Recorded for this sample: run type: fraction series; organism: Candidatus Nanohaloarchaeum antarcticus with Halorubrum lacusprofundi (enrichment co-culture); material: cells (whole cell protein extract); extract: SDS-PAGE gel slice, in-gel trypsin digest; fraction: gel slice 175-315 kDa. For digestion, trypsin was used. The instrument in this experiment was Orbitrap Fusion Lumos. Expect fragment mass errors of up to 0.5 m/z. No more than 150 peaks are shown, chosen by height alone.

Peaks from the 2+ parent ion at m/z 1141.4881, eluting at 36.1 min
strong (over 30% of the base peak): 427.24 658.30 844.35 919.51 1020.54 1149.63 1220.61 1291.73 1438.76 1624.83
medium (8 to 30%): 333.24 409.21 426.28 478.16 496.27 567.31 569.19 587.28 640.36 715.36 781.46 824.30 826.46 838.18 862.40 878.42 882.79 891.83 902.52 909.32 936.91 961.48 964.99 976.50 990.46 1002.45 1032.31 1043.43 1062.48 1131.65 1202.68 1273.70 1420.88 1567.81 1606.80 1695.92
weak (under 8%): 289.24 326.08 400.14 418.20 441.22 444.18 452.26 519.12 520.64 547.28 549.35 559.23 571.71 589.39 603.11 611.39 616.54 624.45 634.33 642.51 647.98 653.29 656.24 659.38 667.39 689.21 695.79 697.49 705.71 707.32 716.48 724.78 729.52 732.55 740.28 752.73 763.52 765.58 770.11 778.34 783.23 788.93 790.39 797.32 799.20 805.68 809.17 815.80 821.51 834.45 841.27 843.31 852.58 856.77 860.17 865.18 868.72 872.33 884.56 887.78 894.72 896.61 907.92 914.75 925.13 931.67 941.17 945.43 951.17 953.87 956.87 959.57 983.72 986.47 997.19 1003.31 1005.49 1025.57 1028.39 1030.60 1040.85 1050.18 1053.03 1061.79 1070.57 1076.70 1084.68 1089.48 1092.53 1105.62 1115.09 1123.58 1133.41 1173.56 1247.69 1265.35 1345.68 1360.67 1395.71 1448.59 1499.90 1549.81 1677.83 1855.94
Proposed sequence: [-17.0265]-QVDTC[+57.0215]AGEFAAETPYYYSAR, near certain
PTMs: cyclisation to pyroglutamate on the N-terminus and carbamidomethylation on C5
Theoretical neutral mass: 2280.9634 Da
Precursor error: -0.8 ppm
Explained intensity: 56%
Observed mass: 2280.962 Da
Order not fixed by the main ion series: Q1-T4, P14-Y15, S18-R20
Peak assignments: 333.24 (y3); 409.21 (b4-H2O); 427.24 (b4); 496.27 (y4); 559.23 (a5); 569.19 (b5-H2O); 587.28 (b5); 640.36 (b6-H2O); 658.30 (b6); 659.38 (y5); 715.36 (b7); 716.48 (b7 M+1); 826.46 (b8-H2O); 844.35 (b8); 902.52 (y7-NH3); 919.51 (y7); 1002.45 (y8-H2O); 1003.31 (y8-H2O M+1); 1020.54 (y8); 1062.48 (b10); 1131.65 (y9-H2O); 1149.63 (y9); 1202.68 (y10-H2O); 1220.61 (y10); 1273.70 (y11-H2O); 1291.73 (y11); 1345.68 (b13-H2O); 1438.76 (y12); 1549.81 (y13-H2O); 1567.81 (y13); 1606.80 (y14-H2O or b15-NH3); 1624.83 (y14); 1677.83 (y15-H2O); 1695.92 (y15); 1855.94 (y16)